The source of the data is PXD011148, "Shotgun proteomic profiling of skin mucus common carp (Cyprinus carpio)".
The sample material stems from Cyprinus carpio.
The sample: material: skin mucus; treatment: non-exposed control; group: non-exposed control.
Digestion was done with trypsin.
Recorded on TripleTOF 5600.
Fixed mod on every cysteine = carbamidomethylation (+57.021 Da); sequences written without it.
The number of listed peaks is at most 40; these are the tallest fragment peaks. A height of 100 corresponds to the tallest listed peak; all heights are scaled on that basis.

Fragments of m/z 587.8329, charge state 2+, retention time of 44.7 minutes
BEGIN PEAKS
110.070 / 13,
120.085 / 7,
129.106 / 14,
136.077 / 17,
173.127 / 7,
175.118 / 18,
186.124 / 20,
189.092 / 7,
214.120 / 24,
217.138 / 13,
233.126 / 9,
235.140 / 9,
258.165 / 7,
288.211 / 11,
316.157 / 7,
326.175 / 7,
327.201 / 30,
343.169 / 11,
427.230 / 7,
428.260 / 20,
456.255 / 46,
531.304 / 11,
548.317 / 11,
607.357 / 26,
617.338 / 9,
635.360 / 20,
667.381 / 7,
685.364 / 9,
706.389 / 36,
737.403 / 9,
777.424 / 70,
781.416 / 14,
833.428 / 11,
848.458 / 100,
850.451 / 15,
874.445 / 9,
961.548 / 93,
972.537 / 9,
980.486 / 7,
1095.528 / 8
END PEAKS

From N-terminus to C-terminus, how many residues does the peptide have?
Length: 11 residues.

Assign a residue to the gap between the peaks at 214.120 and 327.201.
The gap comes to 113.081. The residue that fits is leucine or isoleucine (L/I), residue mass 113.084.

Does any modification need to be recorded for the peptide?
No modifications to list.

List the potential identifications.
NVLAAASPYIR
Posterior probability: 0.99

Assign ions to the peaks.
| m/z | ion |
|---|---|
| 136.077 | immonium Y |
| 175.118 | y1 |
| 186.124 | a2 |
| 214.120 | b2 |
| 327.201 | b3 |
| 548.317 | y4 |
| 617.338 | y5-H2O |
| 635.360 | y5 |
| 706.389 | y6 |
| 777.424 | y7 |
| 848.458 | y8 |
| 961.548 | y9 |

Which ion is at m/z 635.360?
The ion y5 gives the peak at m/z 635.360; it corresponds to the last 5 residues (SPYIR), charge 1+.

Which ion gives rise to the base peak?
The annotation at m/z 848.458 is y8, which stands for the last 8 residues (AAASPYIR), charge 1+.

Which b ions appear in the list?
b2 and b3.